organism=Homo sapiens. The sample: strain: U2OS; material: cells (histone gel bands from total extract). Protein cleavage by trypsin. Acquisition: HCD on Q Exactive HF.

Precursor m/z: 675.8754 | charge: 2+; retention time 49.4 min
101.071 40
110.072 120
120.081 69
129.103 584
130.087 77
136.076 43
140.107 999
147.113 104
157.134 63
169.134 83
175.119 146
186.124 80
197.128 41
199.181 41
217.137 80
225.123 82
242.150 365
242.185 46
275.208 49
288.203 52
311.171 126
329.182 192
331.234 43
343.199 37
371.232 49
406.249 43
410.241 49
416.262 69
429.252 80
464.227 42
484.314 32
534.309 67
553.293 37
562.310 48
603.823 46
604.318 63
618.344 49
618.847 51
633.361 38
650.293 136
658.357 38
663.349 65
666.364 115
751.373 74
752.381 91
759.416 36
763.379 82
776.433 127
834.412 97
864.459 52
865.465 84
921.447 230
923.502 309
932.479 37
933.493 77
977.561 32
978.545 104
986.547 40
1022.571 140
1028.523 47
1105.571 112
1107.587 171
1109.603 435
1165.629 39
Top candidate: GK[+56.0262]SVFLEQMKK, probability 0.90
Mods: propionylation on K2 | Calculated monoisotopic mass: 1349.7377 Da | Error: -1.1 ppm | Cleavages seen: 9 of 10 | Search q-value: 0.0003 | Source protein: eIF5-mimic protein 2 (BZW1, Q7L1Q6) | Taxon: Homo sapiens | Precursor neutral mass: 1349.736 Da
Ion assignments:
101.071 → immonium Q
120.081 → immonium F
129.103 → y1-H2O
130.087 → y1-NH3
147.113 → y1
225.123 → b2-NH3
242.150 → b2
275.208 → y2
311.171 → b3-H2O
329.182 → b3
371.232 → int(K[+56.0262]SV)
406.249 → y3
410.241 → b4-H2O
534.309 → y4
663.349 → y5
776.433 → y6
923.502 → y7
1022.571 → y8
1109.603 → y9